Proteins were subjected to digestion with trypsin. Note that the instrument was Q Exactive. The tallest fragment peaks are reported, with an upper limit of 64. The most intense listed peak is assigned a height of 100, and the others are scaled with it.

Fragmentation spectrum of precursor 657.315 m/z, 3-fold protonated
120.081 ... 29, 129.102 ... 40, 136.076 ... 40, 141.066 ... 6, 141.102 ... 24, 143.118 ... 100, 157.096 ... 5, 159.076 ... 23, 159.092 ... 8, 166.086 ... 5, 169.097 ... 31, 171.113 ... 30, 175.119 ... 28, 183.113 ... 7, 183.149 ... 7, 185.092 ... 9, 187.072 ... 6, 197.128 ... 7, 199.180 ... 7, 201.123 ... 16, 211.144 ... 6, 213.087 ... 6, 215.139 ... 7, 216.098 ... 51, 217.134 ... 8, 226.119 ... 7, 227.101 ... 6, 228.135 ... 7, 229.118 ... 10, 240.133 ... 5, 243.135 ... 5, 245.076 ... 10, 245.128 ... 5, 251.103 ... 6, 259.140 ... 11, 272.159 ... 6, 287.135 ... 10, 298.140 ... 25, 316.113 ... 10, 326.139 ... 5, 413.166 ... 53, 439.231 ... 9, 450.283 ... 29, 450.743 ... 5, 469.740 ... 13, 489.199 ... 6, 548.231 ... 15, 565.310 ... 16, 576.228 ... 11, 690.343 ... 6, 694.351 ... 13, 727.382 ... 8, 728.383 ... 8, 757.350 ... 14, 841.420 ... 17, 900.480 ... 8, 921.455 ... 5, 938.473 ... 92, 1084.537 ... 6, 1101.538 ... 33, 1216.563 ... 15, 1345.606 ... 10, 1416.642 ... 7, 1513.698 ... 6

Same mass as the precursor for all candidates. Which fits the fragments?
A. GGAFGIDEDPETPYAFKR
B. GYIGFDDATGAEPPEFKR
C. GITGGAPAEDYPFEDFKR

Choice C (GITGGAPAEDYPFEDFKR). b and y ions that find a matching peak: 2 for A, 2 for B and 15 for C.

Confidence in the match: high, 99%
Peak labels: 143.118 a2, 938.473 y7, 413.166 PAED internal, 216.098 TGG internal, 136.076 imm. Y, 1101.538 y8, 169.097 AP internal, 171.113 b2, 120.081 imm. F, 450.283 y3, 175.119 y1, 298.140 PAE internal, 141.102 AP-CO internal, 159.076 TG internal, 841.420 y6, 565.310 y4, 1216.563 y9, 757.350 y12(2+), 469.740 y7(2+), 694.351 y5, 576.228 PAEDY internal, 287.135 TGGA internal, 245.076 ED internal, 316.113 AED internal, 1345.606 y10, 439.231 b6-H2O, 217.134 y3-NH3(2+), 1416.642 y11, 226.119 GAP internal, 215.139 IT internal, 197.128 IT-H2O internal, 1513.698 y12, 272.159 b3, 489.199 PFED internal, 141.066 TG-H2O internal, 921.455 y7-NH3, 245.128 PF internal, 240.133 APA internal